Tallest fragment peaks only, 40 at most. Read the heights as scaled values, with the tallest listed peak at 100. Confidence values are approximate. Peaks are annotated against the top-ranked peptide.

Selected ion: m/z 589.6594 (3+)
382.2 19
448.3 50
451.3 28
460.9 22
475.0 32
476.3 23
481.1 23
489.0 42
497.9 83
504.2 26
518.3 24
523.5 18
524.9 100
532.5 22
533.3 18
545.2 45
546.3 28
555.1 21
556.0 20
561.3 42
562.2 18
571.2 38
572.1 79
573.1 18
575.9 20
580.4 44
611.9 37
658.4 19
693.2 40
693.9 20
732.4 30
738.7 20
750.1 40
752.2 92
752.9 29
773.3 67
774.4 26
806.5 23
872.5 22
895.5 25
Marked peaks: {"382.2": "y3 +LIH", "545.2": "y4 +Y", "658.4": "y5 +L", "773.3": "y6 +D", "872.5": "y7 +V", "518.3": "y8^2 +Y", "575.9": "y9^2 +D", "504.2": "b2 +[TMTpro]-AQ", "732.4": "b4 +LD", "895.5": "b5 +Y", "497.9": "b6^2 +V", "611.9": "b8^2 +DL", "693.2": "b9^2 +Y", "750.1": "b10^2 +L", "806.5": "b11^2 +I", "476.3": "a2", "774.4": "y6 13C"}
Plausible peptides:
1. [TMTpro]-AQLDYVDLYLIH, 99%
Modified residues: a TMTpro tag on the N-terminus; Molecular formula: C77[13C]7H128N16[15N]2O23; Bonds covered: 10 of 11; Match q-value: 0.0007; Source protein: Aldo-keto reductase family 1 member C3 (AKR1C3, P42330); Protein's organism: Homo sapiens; Observed mass: 1765.956 Da; Cleavage: one end was not made by the enzyme; Residues whose order the peaks leave open: A1-Q2

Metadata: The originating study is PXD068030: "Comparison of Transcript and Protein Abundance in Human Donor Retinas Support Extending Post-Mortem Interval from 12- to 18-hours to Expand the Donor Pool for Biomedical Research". Organism: Homo sapiens. Conditions of this sample: material: retina (macular punch inferior to fovea); mixed in multiplex: post-mortem interval 12 h and 18 h, 7 donors; fraction: high pH fraction 25% acetonitrile. The proteins underwent trypsin digestion. Recorded with CID fragmentation (instrument: Orbitrap Eclipse). Fragment tolerance: 0.5 m/z.